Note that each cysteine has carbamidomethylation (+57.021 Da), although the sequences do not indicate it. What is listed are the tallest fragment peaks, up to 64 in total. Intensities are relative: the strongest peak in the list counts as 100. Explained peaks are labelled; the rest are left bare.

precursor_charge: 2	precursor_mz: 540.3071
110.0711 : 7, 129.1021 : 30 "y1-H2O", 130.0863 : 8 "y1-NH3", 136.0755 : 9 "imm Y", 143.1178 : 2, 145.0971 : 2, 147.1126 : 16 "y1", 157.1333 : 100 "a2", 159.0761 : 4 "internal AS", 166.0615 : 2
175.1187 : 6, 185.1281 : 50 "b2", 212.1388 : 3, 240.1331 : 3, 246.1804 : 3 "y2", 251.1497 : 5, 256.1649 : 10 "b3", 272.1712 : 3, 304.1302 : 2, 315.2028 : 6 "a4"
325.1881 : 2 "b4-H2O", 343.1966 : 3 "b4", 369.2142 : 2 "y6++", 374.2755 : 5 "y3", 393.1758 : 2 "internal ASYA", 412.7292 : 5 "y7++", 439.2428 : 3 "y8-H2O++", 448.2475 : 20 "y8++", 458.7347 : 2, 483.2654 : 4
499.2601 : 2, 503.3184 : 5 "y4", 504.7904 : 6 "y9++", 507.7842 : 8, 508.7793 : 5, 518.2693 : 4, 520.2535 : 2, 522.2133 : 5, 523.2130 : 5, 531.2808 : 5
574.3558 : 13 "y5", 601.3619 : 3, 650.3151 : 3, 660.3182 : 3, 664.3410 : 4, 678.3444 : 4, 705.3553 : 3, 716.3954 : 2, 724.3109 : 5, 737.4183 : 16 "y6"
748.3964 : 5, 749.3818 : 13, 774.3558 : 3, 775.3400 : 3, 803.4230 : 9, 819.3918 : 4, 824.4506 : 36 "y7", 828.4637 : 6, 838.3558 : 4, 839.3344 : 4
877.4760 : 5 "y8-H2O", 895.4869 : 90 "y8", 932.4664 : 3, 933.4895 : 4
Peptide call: AIASYAEKVK - firm, 99%
PTMs: none
Mass error: -2.4 ppm
Cleavages seen: 9 of 9
Protein match: 3-methyl-2-oxobutanoate dehydrogenase subunit VorB (vorB, A0A3E4ILB0)
Observed mass: 1078.600 Da
Order taken from the database: none

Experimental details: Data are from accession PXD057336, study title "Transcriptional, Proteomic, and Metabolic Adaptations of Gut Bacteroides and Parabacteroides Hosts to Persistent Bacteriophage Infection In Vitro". For digestion, trypsin was used. Instrument: Orbitrap Exploris 480, HCD.